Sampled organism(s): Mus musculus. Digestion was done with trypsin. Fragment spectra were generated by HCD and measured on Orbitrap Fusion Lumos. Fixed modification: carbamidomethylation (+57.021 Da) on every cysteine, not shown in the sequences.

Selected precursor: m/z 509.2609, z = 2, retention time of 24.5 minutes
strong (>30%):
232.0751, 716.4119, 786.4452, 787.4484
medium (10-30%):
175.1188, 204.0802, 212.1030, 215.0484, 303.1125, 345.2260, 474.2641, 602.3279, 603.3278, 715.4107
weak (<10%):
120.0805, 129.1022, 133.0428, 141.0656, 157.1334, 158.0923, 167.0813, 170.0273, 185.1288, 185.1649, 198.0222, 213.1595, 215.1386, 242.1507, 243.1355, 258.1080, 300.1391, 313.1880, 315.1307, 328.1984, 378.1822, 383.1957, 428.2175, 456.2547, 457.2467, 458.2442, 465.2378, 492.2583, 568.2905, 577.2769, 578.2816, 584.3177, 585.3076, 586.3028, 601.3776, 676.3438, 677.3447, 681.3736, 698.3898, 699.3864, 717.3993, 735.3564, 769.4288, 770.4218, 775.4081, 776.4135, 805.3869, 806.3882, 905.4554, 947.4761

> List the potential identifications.
1. ACALQEGLR	99%

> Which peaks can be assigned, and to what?
* 133.0428 = imm. C(cam)
* 158.0923 = y1-NH3+
* 175.1188 = y1+
* 204.0802 = a2+
* 232.0751 = b2+
* 303.1125 = b3+
* 313.1880 = ALQ internal
* 315.1307 = QEG internal
* 328.1984 = y3-NH3+
* 345.2260 = y3+
* 428.2175 = LQEG internal
* 456.2547 = y4-H2O+
* 457.2467 = y4-NH3+
* 474.2641 = y4+
* 584.3177 = y5-H2O+
* 585.3076 = y5-NH3+
* 602.3279 = y5+
* 698.3898 = y6-NH3+
* 715.4107 = y6+
* 769.4288 = y7-NH3+
* 786.4452 = y7+

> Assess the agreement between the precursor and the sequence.
Using the theoretical m/z of 509.2609, one obtains an error of -0.1 ppm.

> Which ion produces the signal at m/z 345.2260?
m/z 345.2260 is identified as y3+, representing the last 3 residues (GLR), charge 1+.

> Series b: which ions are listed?
b2 and b3.

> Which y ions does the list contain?
y1, y3, y4, y5, y6 and y7.